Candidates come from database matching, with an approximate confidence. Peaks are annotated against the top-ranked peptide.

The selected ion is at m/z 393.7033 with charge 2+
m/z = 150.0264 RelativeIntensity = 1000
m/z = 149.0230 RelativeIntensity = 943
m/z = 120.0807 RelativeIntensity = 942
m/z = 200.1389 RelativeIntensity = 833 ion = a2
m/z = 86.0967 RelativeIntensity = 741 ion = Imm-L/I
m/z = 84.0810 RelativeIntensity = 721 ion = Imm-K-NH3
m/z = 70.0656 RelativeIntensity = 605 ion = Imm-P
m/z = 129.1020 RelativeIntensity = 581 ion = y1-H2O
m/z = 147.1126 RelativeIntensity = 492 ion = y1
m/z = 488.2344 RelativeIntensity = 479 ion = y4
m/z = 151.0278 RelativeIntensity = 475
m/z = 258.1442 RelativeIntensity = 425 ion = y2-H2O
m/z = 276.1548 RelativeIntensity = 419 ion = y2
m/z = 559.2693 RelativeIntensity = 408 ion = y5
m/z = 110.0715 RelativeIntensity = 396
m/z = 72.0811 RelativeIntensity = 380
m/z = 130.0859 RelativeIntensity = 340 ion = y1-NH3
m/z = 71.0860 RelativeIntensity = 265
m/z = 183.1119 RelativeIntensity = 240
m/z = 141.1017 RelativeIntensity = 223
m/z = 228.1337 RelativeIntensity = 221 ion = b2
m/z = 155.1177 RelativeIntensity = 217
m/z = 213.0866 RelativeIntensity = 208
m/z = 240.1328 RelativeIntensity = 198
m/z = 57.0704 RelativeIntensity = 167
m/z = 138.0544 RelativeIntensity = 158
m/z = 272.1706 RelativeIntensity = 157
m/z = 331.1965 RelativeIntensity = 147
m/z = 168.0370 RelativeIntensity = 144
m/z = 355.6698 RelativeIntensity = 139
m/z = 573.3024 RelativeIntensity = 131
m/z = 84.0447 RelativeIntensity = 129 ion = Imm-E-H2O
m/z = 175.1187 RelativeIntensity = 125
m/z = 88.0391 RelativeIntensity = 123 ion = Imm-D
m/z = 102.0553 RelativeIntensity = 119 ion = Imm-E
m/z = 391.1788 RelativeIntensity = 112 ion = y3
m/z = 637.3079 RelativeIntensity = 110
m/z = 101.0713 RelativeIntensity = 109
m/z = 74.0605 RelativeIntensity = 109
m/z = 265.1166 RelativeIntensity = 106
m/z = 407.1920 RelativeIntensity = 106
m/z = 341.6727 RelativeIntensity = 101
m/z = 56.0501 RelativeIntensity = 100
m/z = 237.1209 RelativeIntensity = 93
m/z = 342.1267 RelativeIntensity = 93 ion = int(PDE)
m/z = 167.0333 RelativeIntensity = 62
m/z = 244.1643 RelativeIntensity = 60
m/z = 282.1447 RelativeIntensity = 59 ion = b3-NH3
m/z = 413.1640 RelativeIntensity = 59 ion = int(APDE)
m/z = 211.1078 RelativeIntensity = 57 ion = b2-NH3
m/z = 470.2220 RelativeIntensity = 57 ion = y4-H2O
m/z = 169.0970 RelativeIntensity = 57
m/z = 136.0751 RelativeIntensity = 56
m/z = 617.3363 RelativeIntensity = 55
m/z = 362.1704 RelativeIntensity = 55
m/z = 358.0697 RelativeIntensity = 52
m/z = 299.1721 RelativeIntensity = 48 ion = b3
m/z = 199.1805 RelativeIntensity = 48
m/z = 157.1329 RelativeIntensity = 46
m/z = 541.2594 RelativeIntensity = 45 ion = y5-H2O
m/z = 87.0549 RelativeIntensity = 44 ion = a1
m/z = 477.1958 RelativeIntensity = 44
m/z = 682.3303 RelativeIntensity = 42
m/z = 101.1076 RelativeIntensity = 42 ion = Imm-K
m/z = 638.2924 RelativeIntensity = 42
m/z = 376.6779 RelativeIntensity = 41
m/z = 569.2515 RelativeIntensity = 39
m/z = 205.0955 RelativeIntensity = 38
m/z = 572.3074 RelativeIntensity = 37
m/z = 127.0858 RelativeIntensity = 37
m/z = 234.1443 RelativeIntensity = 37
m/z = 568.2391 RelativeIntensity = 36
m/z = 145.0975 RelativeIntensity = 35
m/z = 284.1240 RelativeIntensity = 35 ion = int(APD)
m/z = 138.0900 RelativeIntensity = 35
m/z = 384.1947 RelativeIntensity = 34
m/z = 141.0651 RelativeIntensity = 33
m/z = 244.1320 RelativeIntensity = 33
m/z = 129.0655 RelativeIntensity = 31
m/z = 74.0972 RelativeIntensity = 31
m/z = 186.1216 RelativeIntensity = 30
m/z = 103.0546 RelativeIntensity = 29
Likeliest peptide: NLAPDEK - very high, 99%
Precursor mass error: +0.1 ppm
Bonds covered: 5 of 6
Protein: Luc7-like protein 3 (LUC7L3, O95232)
Protein positions: 17-23
Protein's organism: Homo sapiens
Measured neutral mass: 785.392 Da
Residues the ladder does not order: N1-L2

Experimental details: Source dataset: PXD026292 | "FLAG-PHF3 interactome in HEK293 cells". Organism(s): Homo sapiens. The study identifies PHF3 as a reader of the phosphorylated RNA polymerase II C-terminal domain and a regulator of transcription and mRNA stability. This dataset maps the PHF3 interactome: FLAG-tagged PHF3 was transiently expressed in HEK293T cells and immunoprecipitated with anti-FLAG beads, with empty-vector immunoprecipitations as controls, across several independent experiments. Recorded for this sample: strain: HEK293T; material: cells (anti-FLAG immunoprecipitate); treatment: empty vector control; time: 48 h after transfection; extract: glycine eluate, trypsin digest. The proteins underwent trypsin digestion. The mass spectrometer used was Q Exactive, with HCD as the fragmentation method.